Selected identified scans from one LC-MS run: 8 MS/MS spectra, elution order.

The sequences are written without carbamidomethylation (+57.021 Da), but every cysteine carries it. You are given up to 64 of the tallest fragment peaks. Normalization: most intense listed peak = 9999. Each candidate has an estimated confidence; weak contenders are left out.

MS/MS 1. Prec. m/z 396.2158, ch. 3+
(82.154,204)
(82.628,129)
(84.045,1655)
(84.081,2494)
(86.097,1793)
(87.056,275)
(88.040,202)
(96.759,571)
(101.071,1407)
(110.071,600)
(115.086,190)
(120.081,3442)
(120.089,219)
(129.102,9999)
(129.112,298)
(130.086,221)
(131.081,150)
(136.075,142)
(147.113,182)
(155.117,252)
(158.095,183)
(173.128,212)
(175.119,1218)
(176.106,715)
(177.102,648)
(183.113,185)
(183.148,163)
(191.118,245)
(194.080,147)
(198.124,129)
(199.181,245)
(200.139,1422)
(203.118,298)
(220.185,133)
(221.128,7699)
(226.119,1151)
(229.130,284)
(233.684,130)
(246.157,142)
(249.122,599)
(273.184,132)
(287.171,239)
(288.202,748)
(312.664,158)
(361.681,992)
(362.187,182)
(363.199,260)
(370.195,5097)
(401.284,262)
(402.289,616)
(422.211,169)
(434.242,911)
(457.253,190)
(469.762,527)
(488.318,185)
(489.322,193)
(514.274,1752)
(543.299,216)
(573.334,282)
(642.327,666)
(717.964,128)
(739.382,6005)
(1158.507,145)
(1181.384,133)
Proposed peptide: TFAKPQGPNAR
Confidence: 99%
Other possibilities: none found
Theoretical neutral mass: 1185.6255 Da
Precursor mass error: +0.1 ppm
Share of listed intensity explained: 64%
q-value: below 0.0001
Marked peaks: y(1) at 175.119, y(2) at 246.157, y(4) at 457.253, y(4)^2+ at 229.130, y(5) at 514.274, y(6) at 642.327, y(7) at 739.382, y(7)^2+ at 370.195, y(8)^2+ at 434.242, y(9)^2+ at 469.762, y(10)^2+ at 543.299, b(2) at 249.122, y(1)-NH3 at 158.095, y(7)-NH3^2+ at 361.681, a(2) at 221.128, internal-PQ-CO at 198.124, internal-AK at 200.139, internal-PQ at 226.119, Q-NH3 immonium at 84.045, K-NH3 immonium at 84.081, N immonium at 87.056, Q immonium at 101.071, F immonium at 120.081, R immonium at 129.112

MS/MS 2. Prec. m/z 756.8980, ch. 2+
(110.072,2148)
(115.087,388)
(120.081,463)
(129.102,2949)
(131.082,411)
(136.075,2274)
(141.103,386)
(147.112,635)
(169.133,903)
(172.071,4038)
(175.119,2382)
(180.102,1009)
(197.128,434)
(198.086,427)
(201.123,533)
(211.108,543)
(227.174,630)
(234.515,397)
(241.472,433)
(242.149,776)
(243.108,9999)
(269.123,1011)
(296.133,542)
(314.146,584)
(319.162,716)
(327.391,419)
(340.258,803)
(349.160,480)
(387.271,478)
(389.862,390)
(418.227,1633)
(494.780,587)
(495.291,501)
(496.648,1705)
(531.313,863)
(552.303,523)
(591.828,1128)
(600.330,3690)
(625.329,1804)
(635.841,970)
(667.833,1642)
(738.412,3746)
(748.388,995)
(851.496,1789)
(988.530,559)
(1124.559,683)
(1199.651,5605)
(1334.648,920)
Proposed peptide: GNAAPNHIITFTTR
Confidence: 99%
Other possibilities: none found
Theoretical neutral mass: 1511.7845 Da
Precursor mass error: -2.0 ppm
Share of listed intensity explained: 60%
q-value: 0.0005
Marked peaks: y(1) at 175.119, y(5) at 625.329, y(6) at 738.412, y(7) at 851.496, y(8)^2+ at 494.780, y(10) at 1199.651, y(10)^2+ at 600.330, y(11)^2+ at 635.841, b(2) at 172.071, b(3) at 243.108, b(4) at 314.146, b(4)-H2O at 296.133, precursor-NH3^2+ at 748.388, internal-II at 227.174, internal-PNH at 349.160, H immonium at 110.072, F immonium at 120.081

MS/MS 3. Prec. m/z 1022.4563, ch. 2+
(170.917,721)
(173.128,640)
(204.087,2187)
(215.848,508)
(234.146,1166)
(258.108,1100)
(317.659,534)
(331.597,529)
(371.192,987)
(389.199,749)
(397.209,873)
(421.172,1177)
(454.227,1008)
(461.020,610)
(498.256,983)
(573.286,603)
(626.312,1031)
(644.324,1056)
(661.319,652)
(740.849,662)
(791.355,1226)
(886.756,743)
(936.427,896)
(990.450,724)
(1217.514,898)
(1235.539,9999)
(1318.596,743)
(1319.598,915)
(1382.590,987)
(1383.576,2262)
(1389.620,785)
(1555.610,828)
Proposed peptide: TSSLTTAM[Oxidation]PSDTSSYTYSK
Confidence: 90%
Other possibilities: none found
Theoretical neutral mass: 2042.8990 Da
Precursor mass error: -0.5 ppm
Share of listed intensity explained: 72%
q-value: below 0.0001
Marked peaks: y(2) at 234.146, y(3) at 397.209, y(4) at 498.256, y(5) at 661.319, y(8) at 936.427, y(11) at 1235.539, y(12) at 1382.590, b(4) at 389.199, b(14) at 1383.576, y(11)-H2O at 1217.514, y(13)-CH4SO at 1389.620, b(3)-H2O at 258.108, b(4)-H2O at 371.192, b(6)-H2O at 573.286, b(7)-H2O at 644.324, b(8)-H2O at 791.355, b(14)-CH4SO at 1319.598, precursor-CH4SO^2+ at 990.450, internal-TTAM[Oxidation] at 421.172

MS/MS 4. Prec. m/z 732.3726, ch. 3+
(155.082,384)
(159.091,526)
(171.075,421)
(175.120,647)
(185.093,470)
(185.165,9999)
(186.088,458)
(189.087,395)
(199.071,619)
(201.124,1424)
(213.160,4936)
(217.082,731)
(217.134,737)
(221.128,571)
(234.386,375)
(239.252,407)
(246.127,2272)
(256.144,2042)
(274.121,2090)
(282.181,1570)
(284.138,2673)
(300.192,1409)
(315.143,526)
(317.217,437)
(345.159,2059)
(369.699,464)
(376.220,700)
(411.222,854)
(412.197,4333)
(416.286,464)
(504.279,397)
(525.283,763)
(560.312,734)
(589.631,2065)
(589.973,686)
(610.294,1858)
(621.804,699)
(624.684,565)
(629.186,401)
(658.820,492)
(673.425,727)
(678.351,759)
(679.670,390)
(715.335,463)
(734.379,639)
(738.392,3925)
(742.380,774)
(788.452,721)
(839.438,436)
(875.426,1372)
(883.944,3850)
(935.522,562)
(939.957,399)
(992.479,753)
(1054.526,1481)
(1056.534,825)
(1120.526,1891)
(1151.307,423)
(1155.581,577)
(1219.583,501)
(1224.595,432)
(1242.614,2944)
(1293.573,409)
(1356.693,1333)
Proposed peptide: VLSEPWQLSTSQTPHQQTK
Confidence: 99%
Other possibilities: none found
Theoretical neutral mass: 2194.1018 Da
Precursor mass error: -2.7 ppm
Share of listed intensity explained: 67%
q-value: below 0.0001
Marked peaks: y(3) at 376.220, y(4) at 504.279, y(6) at 738.392, y(6)^2+ at 369.699, y(7) at 839.438, y(9) at 1054.526, y(10) at 1155.581, y(11) at 1242.614, y(11)^2+ at 621.804, y(12)^2+ at 678.351, y(13)^2+ at 742.380, y(15)^2+ at 883.944, b(2) at 213.160, b(3) at 300.192, b(12) at 1356.693, y(11)-H2O at 1224.595, y(15)-NH3^2+ at 875.426, y(16)-NH3^2+ at 939.957, b(3)-H2O at 282.181, b(4)-H2O at 411.222, a(2) at 185.165, internal-ST-H2O at 171.075, internal-ST at 189.087, internal-SE-H2O at 199.071, internal-LS at 201.124, internal-SE at 217.082, internal-PW-CO at 256.144, internal-PW at 284.138, internal-WQ at 315.143, internal-PWQ at 412.197, internal-PWQL at 525.283, W immonium at 159.091

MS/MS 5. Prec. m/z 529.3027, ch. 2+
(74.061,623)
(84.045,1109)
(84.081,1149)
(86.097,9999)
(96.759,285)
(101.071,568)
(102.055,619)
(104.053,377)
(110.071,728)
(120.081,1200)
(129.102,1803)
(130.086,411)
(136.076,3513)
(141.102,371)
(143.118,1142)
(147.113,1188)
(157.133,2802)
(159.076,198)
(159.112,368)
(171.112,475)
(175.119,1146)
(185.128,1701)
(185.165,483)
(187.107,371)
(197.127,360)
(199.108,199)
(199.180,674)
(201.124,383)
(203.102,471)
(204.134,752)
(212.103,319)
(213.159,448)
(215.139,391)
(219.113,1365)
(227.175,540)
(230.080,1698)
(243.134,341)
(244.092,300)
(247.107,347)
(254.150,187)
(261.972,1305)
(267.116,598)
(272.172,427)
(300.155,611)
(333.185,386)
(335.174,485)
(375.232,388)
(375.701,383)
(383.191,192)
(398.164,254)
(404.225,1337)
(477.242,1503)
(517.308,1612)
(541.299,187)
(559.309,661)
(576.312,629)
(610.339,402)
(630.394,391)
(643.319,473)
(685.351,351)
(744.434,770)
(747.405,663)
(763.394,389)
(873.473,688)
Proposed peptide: ALENLIASAR
Confidence: 99%
Other possibilities: none found
Theoretical neutral mass: 1056.5928 Da
Precursor mass error: -1.8 ppm
Share of listed intensity explained: 40%
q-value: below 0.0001
Marked peaks: y(1) at 175.119, y(3) at 333.185, y(4) at 404.225, y(5) at 517.308, y(6) at 630.394, y(7) at 744.434, y(8) at 873.473, b(2) at 185.128, b(5) at 541.299, a(2) at 157.133, E-H2O immonium at 84.045, L/I immonium at 86.097, E immonium at 102.055

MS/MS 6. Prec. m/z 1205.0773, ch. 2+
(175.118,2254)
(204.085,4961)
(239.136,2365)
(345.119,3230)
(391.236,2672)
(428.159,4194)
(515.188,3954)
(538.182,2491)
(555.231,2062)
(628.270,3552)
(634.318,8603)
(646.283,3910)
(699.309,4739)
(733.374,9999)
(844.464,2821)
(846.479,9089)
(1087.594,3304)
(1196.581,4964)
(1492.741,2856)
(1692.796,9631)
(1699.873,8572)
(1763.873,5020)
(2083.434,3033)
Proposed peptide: SPCSTIASNAGM[Oxidation]EGAIIVDQIMK
Confidence: 90%
Other possibilities: none found
Theoretical neutral mass: 2408.1386 Da
Precursor mass error: +0.6 ppm
Share of listed intensity explained: 67%
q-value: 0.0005
Marked peaks: y(3) at 391.236, y(5) at 634.318, y(6) at 733.374, y(7) at 846.479, y(10) at 1087.594, y(16) at 1692.796, y(17) at 1763.873, b(3) at 345.119, b(6) at 646.283, b(5)-H2O at 515.188, b(6)-H2O at 628.270, b(7)-H2O at 699.309, precursor-NH3^2+ at 1196.581

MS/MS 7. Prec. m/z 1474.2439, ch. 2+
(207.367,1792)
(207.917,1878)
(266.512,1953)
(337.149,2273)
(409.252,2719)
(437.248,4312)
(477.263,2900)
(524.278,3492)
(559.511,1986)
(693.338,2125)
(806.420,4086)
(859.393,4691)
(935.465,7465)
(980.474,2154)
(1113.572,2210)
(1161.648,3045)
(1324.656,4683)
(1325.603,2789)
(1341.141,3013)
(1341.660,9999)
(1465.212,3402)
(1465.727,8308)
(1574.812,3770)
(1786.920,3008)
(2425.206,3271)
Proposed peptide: SIVHSAYDSNSLVNDIALLELSESATAK
Confidence: 90%
Other possibilities: none found
Theoretical neutral mass: 2946.4822 Da
Precursor mass error: -3.0 ppm
Share of listed intensity explained: 48%
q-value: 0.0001
Marked peaks: y(5) at 477.263, y(7) at 693.338, y(8) at 806.420, y(9) at 935.465, y(15) at 1574.812, y(25)^2+ at 1324.656, b(4) at 437.248, b(5) at 524.278, a(4) at 409.252, precursor-NH3^2+ at 1465.727

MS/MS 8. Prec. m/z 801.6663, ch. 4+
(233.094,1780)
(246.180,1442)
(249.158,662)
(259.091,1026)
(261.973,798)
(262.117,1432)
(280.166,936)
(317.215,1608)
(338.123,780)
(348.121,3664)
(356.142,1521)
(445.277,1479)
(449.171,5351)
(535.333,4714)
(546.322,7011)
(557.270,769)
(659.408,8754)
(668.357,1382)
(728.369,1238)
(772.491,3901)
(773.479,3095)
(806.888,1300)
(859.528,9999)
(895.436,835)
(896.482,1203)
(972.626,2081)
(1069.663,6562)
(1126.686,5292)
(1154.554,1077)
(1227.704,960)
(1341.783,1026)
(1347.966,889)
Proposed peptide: SEMTPEELAKVEEELFNTGPLSILTQAVK
Confidence: 90%
Other possibilities: none found
Theoretical neutral mass: 3202.6319 Da
Precursor mass error: +1.3 ppm
Share of listed intensity explained: 83%
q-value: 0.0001
Marked peaks: y(2) at 246.180, y(3) at 317.215, y(4) at 445.277, y(5) at 546.322, y(6) at 659.408, y(7) at 772.491, y(8) at 859.528, y(9) at 972.626, y(10) at 1069.663, y(10)^2+ at 535.333, y(11) at 1126.686, y(13) at 1341.783, b(3) at 348.121, b(4) at 449.171, internal-MT at 233.094, internal-EE at 259.091, internal-FN at 262.117, internal-PEE at 356.142, internal-PEELAK at 668.357

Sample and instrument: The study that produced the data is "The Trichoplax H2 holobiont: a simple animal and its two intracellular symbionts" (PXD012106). Sample organism: Trichoplax sp. H2. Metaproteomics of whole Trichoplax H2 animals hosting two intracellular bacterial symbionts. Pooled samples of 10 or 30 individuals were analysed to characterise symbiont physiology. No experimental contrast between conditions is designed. Sample details: material: whole animals. Digestion enzyme: trypsin. MS/MS on Q Exactive, fragmentation by HCD.